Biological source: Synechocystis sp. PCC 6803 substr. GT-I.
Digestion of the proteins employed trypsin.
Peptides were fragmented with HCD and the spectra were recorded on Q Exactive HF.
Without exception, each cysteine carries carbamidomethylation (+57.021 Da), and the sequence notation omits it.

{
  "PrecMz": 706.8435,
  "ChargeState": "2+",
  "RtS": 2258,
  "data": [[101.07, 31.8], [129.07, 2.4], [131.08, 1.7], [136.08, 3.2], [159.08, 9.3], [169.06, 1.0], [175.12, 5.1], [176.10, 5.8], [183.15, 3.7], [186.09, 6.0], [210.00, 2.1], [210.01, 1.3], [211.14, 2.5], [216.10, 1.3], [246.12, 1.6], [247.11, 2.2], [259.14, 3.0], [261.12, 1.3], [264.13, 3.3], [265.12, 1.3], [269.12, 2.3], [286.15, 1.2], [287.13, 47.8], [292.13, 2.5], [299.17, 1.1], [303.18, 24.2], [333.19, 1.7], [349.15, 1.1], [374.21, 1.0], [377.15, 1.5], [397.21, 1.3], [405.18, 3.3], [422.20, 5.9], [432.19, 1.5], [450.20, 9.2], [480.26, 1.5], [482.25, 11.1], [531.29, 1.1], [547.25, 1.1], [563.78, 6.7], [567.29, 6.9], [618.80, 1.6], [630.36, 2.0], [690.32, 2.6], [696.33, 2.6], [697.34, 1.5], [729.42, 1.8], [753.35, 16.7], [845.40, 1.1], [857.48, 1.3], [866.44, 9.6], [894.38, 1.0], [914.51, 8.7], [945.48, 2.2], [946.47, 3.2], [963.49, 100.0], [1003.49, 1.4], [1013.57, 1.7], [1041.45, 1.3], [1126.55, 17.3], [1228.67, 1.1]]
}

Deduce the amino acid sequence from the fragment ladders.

Neutral mass 1411.672 Da (precursor m/z 706.8435, 2+).

y fragments, read from the C-terminus, starting with one water and one proton (19.018):
y1 175.12: +156.10 = R
y3 333.19: +158.07 = a gap that fits A + S, or G + T (order open)
y4 480.26: +147.07 = F
y5 567.29: +87.03 = S
y6 696.33: +129.04 = E
y7 753.35: +57.02 = G
y8 866.44: +113.09 = L/I
y9 963.49: +97.05 = P
y10 1126.55: +163.06 = Y
Remainder from the last y ion to MH+: 286.13 = a gap that this step does not resolve

b ions, from the N-terminus, starting at a proton (1.007):
b2 159.08: +158.07 = a gap that fits A + S, or G + T (order open)
b3 287.13: +128.05 = Q
b4 450.20: +163.07 = Y
b5 547.25: +97.05 = P

Result: [gap 158.07]QYPLGESF[gap 158.07]R, incomplete where a mass is shown. Any L could be I.

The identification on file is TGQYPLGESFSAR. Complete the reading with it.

TG weighs 158.069, for the gap of 158.07.
SA weighs 158.069, for the gap of 158.07.
Calculated mass 1411.673 Da; observed 1411.672 Da.

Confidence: near certain
Identified fragments:
101.07	immonium Q
131.08	a2
136.08	immonium Y
159.08	b2
175.12	y1
183.15	internal-PL-CO
186.09	internal-GQ
211.14	internal-PL
259.14	a3
261.12	internal-YP
264.13	internal-QY-CO
269.12	b3-H2O
287.13	b3
292.13	internal-QY
333.19	y3
349.15	internal-GQY
374.21	internal-YPL
397.21	internal-PLGE
422.20	a4
432.19	b4-H2O
450.20	b4
480.26	y4
482.25	y9++
547.25	b5
563.78	y10++
567.29	y5
618.80	y11-H2O++
696.33	y6
753.35	y7
866.44	y8
945.48	y9-H2O
946.47	y9-NH3
963.49	y9
1126.55	y10